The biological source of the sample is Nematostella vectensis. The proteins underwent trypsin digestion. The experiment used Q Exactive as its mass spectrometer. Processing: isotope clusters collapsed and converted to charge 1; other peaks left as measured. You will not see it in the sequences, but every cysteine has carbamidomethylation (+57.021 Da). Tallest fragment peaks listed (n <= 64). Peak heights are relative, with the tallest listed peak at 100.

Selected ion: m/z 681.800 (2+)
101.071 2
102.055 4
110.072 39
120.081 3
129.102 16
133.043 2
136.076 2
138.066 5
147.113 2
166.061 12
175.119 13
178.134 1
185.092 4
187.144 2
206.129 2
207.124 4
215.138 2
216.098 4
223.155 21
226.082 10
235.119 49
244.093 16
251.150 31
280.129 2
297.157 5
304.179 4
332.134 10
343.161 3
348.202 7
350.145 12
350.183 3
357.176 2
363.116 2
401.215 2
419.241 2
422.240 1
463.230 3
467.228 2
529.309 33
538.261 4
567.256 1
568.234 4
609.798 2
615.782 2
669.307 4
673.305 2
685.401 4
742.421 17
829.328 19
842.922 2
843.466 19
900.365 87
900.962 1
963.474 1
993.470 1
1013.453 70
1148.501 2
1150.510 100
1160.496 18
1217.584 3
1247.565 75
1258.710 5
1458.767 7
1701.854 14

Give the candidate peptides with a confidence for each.
DPHLACMAYER
Confidence: 99%

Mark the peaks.
102.055 = Imm-E; 110.072 = Imm-H; 133.043 = Imm-C(cam); 136.076 = Imm-Y; 175.119 = y1; 185.092 = a2; 207.124 = internal PH-CO; 223.155 = internal HL-CO; 235.119 = internal PH; 251.150 = internal HL; 332.134 = b3-H2O; 348.202 = internal PHL; 350.145 = b3; 363.116 = internal ACM; 419.241 = internal PHLA; 463.230 = b4; 467.228 = y3; 538.261 = y4; 615.782 = y10-NH3(2+); 669.307 = y5; 829.328 = y6; 900.365 = y7; 1013.453 = y8; 1150.510 = y9; 1247.565 = y10

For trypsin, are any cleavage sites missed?
Zero.

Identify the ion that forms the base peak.
At m/z 1150.510: y9, corresponding to the last 9 residues (HLACMAYER), charge 1+.